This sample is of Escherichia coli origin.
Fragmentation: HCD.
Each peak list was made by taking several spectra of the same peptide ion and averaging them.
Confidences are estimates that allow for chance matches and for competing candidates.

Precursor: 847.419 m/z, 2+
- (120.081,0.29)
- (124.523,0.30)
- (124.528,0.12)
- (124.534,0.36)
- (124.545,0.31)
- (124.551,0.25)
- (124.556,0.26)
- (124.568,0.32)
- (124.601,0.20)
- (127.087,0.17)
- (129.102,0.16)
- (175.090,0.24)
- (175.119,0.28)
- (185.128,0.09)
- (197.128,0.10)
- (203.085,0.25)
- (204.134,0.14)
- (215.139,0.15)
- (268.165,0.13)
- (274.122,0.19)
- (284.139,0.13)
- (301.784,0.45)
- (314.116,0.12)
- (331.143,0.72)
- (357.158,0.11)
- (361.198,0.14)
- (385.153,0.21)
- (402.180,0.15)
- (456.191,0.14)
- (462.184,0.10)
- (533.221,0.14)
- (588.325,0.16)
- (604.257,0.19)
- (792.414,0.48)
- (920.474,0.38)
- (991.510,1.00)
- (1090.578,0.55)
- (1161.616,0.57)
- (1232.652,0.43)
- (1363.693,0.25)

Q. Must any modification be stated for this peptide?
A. No, there is none to report.

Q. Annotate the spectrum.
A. 120.08 [immonium F], 175.09 [a2], 175.12 [y1], 203.09 [b2], 274.12 [internal MAA], 314.12 [b3-NH3], 331.14 [b3], 361.20 [y2], 402.18 [internal QMAA], 462.18 [b4], 533.22 [b5], 588.33 [y5], 604.26 [b6], 792.41 [y7], 920.47 [y8], 991.51 [y9], 1090.58 [y10], 1161.62 [y11], 1232.65 [y12], 1363.69 [y13]

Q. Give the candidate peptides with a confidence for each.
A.
  AMQMAAVAQGFGGIWR, probability 99%

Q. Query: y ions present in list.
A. y1, y2, y5, y7, y8, y9, y10, y11, y12 and y13.

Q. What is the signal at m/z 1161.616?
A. The annotation at m/z 1161.616 is y11, which stands for the last 11 residues (AVAQGFGGIWR), charge 1+.

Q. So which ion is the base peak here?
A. The ion observed at m/z 991.510 is y9. It represents the last 9 residues (AQGFGGIWR), charge 1+.